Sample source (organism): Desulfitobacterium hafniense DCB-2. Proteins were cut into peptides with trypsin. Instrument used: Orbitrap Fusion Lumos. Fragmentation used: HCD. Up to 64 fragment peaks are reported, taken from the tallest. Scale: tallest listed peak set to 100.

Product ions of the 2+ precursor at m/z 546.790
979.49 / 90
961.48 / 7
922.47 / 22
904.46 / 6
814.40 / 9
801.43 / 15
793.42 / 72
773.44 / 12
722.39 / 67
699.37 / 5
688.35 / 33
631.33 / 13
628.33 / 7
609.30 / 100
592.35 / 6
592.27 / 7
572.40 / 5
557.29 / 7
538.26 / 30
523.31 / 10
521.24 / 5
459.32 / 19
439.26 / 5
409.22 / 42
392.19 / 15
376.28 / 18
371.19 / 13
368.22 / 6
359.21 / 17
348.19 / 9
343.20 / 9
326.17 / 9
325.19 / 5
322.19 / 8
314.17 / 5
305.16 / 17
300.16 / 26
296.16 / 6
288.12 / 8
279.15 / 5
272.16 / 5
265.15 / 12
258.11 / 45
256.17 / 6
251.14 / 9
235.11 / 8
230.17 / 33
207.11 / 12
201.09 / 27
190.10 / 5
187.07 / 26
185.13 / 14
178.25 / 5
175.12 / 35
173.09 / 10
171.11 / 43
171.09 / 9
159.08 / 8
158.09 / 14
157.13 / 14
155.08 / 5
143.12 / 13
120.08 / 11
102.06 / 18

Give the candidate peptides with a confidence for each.
LGEALAESFR
Estimated confidence: near certain

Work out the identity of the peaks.
* 609.30 = y5
* 979.49 = y9
* 793.42 = y7
* 722.39 = y6
* 258.11 = GEA internal
* 171.11 = b2
* 409.22 = y3
* 175.12 = y1
* 538.26 = y4
* 201.09 = EA internal
* 187.07 = GE internal
* 300.16 = b3
* 922.47 = y8
* 102.06 = E immonium
* 305.16 = y2-NH3
* 392.19 = y3-NH3
* 185.13 = AL internal
* 158.09 = y1-NH3
* 157.13 = AL-CO internal
* 143.12 = a2
* 371.19 = b4
* 207.11 = SF-CO internal
* 120.08 = F immonium
* 173.09 = EA-CO internal
* 343.20 = a4
* 322.19 = y2
* 288.12 = AES internal
* 235.11 = SF internal
* 159.08 = GE-CO internal
* 961.48 = y9-H2O
* 592.27 = y5-NH3
* 904.46 = y8-H2O
* 256.17 = ALA internal
* 296.16 = EAL-H2O internal
* 521.24 = y4-NH3
* 272.16 = a3
* 314.17 = EAL internal

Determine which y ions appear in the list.
y1, y2, y3, y4, y5, y6, y7, y8 and y9.

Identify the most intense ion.
m/z 609.30: y5, the last 5 residues (AESFR), charge 1+.

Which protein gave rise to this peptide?
Orotate phosphoribosyltransferase (pyrE, B8FT06), residues 55 to 64.

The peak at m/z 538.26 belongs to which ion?
That's y4 at m/z 538.26, in other words the last 4 residues (ESFR), charge 1+.